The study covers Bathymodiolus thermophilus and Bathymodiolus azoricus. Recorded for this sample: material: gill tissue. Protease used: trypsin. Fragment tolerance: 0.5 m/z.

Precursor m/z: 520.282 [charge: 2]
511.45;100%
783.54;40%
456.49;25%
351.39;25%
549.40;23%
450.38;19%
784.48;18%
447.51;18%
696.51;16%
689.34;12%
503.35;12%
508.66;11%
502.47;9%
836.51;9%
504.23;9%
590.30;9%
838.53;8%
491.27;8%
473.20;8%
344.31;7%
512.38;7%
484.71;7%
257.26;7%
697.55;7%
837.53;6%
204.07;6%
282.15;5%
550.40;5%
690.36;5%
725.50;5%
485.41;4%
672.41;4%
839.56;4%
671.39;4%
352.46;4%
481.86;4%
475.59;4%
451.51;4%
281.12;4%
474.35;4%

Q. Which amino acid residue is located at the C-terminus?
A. K, that is, lysine.

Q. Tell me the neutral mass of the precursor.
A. It comes to 1038.549 Da, via (m/z − 1.00728) × 2.

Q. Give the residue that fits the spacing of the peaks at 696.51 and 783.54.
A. Delta = 87.03; match: serine (S) (residue mass 87.03).

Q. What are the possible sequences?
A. AGQSFVVFGK (confidence 99%)

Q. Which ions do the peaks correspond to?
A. y3 +FGK (351.39), y4 +V (450.38), y5 +V (549.40), y6 +F (696.51), y7 +S (783.54), y8 2+ +Q (456.49), b3 +AGQ (257.26), b4 +S (344.31), b5 +F (491.27), b6 +V (590.30), b7 +V (689.34), b8 +F (836.51), y8-H2O 2+ (447.51), b5-H2O (473.20), b7-H2O (671.39), b7-NH3 (672.41), prec-H2O 2+ (511.45), y3 isotope (352.46), y4 isotope (451.51), y5 isotope (550.40), b7 isotope (690.36), y6 isotope (697.55), y7 isotope (784.48), b8 isotope (837.53)

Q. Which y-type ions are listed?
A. y3, y4, y5, y6, y7 and y8.

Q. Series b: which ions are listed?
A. b3, b4, b5, b6, b7 and b8.

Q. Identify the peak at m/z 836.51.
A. That peak, m/z 836.51, is b8: the first 8 residues (AGQSFVVF), charge 1+.